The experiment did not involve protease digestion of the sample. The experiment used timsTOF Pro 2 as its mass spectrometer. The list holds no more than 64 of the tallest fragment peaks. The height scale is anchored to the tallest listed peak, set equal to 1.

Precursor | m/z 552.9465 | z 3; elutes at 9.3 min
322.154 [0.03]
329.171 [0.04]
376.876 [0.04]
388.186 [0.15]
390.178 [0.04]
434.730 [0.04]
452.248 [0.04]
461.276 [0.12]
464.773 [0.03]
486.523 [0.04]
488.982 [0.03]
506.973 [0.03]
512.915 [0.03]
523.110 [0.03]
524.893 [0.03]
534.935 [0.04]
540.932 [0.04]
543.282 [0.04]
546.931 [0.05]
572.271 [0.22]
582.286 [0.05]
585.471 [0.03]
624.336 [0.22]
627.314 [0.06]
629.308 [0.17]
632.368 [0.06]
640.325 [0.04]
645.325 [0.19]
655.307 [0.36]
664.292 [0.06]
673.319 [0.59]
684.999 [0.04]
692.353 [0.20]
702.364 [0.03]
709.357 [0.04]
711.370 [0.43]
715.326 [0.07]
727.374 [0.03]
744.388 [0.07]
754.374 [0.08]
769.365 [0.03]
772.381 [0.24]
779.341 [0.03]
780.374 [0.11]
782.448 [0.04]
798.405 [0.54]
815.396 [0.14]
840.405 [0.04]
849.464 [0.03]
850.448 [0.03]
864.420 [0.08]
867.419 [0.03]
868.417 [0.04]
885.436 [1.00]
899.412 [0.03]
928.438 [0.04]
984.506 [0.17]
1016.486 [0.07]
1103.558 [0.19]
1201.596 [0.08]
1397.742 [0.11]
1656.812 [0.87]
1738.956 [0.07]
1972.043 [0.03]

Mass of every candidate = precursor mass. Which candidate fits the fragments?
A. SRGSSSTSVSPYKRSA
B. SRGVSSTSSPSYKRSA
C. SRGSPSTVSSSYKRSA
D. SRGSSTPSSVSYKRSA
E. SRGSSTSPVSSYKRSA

Best fit: C
Matched b and y ions per candidate: 3 for A, 4 for B, 11 for C, 6 for D and 5 for E.

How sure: confident
What each peak is:
461.276  y4
624.336  y5
711.370  y6
798.405  y7
885.436  y8
984.506  y9
543.282  y10++
388.186  b4
572.271  b6
673.319  b7
772.381  b8
780.374  y7-H2O
867.419  y8-H2O
868.417  y8-NH3
655.307  b7-H2O
754.374  b8-H2O
928.438  b10-H2O
645.325  a7
744.388  a8
546.931  precursor-H2O+++
1656.812  precursor